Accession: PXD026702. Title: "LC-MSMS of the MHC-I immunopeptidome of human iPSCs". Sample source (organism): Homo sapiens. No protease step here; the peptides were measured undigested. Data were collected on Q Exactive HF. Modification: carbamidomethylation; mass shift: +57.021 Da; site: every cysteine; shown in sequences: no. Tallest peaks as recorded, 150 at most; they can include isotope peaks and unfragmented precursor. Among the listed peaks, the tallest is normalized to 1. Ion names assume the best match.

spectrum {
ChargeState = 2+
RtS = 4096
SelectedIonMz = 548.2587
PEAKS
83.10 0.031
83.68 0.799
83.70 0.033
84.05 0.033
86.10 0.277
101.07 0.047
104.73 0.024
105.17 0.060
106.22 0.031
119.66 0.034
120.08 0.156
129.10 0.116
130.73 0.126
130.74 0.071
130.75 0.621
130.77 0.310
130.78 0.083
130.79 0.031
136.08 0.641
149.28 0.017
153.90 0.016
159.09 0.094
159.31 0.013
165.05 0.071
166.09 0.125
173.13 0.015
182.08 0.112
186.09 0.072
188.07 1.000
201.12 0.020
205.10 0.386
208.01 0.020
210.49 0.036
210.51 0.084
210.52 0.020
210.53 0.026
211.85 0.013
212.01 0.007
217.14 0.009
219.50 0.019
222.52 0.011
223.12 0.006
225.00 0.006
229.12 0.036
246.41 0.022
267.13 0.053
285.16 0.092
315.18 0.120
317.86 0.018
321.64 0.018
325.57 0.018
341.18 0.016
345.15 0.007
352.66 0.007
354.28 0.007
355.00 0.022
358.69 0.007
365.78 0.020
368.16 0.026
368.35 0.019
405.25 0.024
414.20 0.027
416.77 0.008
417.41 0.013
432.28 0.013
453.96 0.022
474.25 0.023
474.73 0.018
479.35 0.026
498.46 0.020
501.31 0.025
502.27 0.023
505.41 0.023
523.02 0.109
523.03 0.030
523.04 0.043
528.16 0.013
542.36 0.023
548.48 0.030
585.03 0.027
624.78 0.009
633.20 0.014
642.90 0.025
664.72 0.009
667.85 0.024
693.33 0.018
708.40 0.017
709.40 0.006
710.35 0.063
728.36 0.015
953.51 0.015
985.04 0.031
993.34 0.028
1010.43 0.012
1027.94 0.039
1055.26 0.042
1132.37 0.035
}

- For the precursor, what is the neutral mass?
  1094.503 Da, from (m/z − 1.00728) × 2.

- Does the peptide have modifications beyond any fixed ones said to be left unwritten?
  Nope.

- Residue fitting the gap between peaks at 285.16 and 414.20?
  Spacing 129.04 -> glutamate (E), residue mass 129.04.

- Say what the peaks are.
  Imm-E-H2O (84.05); Imm-Y (136.08); Imm-W (159.09); b2 (186.09); y1 (205.10); b3 (285.16); y2 (368.16); b4 (414.20); b7-H2O (710.35); b7 (728.36)

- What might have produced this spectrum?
    NAVEVNTYW: 0.99

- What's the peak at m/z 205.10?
  m/z 205.10 is identified as y1, representing the last residue (W), charge 1+.

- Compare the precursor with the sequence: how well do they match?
  By calculation the m/z is 548.2589, which means an error of -0.4 ppm.